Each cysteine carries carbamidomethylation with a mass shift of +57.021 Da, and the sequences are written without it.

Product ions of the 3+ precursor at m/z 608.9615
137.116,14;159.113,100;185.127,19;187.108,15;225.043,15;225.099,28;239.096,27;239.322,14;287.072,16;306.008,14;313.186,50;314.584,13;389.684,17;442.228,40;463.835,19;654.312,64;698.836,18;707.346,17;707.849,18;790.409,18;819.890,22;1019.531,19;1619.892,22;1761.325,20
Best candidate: SVSHGSNHTQK[Label:13C(6)15N(2)]PDEQR[Label:13C(6)15N(4)]
Chance of being right: 99%
Mods: a heavy SILAC label on K11 and a heavy SILAC label on R16; Chemical formula: C60[13C]12H115N21[15N]6O28; Monoisotopic mass: 1823.8630 Da; Error: -0.2 ppm; Bond coverage: 8 of 15; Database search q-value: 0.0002; Protein match: Protein PRRC2C (PRRC2C, Q9Y520); Residues: 924-939; Taxon: Homo sapiens
Fragment annotation: 185.13 -> y(1) +R[Label:13C(6)15N(4)], 313.19 -> y(2) +Q, 442.23 -> y(3) +E, 654.31 -> y(5) +PD, 790.41 -> y(6) +K[Label:13C(6)15N(2)], 1019.53 -> y(8) +TQ, 707.85 -> y(12)^2, 819.89 -> y(14)^2 +SH, 187.11 -> b(2) +SV, 698.84 -> y(12)-18^2, 159.11 -> a(2), 225.10 -> int(SH)

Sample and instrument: In terms of species, the sample is from Homo sapiens. The study identifies proteins bound to the translation initiation factor eIF4A1 in HEK293 cells. Lysates from unlabelled naive cells and heavy-labelled cells expressing SBP-tagged eIF4A1 were subjected to streptavidin pulldown and pooled for a single SILAC LC-MS/MS analysis. Recorded for this sample: strain: HEK293; material: cells; extract: streptavidin pulldown; silac mix: light naive cells vs heavy SBP-tagged eIF4A1-expressing cells. Digestion of the proteins employed trypsin. Measured on Q Exactive.